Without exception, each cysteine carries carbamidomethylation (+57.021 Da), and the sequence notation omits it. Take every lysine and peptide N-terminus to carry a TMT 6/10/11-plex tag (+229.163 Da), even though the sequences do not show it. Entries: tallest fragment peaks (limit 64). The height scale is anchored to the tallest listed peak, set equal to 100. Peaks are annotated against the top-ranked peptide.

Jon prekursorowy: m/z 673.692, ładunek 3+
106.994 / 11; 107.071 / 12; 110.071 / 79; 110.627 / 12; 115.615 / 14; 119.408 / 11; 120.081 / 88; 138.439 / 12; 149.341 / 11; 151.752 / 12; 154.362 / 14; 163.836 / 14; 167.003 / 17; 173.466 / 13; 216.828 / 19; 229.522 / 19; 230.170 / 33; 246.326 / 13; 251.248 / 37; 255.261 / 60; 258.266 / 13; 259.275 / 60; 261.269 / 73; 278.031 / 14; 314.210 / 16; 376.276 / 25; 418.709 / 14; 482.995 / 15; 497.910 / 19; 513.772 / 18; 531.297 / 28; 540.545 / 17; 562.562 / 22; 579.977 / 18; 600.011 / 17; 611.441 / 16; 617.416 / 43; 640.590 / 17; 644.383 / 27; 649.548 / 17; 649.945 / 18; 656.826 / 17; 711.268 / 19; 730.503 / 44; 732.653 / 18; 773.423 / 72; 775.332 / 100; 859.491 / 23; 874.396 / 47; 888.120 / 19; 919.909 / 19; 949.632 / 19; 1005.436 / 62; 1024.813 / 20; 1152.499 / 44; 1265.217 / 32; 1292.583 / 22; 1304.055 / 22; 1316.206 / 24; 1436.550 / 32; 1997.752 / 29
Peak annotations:
imm H 110.07
imm F 120.08
cleaved tag 230.17
y1 376.28
y3 617.42
y4 730.50
b5 775.33
b6 874.40
b7 1005.44
b8 1152.50
Match: DAEDDVMFHLLQK [firm, 99%]
Mods: only the fixed ones
Theoretical neutral mass: 2018.0549 Da
Bond coverage: 7 of 12
Source protein: Calpain-5 (MGAL_10B035565, A0A8B6C5I5)
Protein positions: 400-412
Protein's organism: Mytilus galloprovincialis
Neutral mass: 2018.054 Da

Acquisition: This one is from Mytilus galloprovincialis. Recorded for this sample: run type: fraction series; material: gills; mixed conditions: control, solvent control (acetone) and TDCPP 10 µg/L at 7 and 28 days; extract: high pH reversed-phase peptide fraction; fraction: fraction 4. Proteolytic enzyme: trypsin. Note that the instrument was LTQ Orbitrap Elite.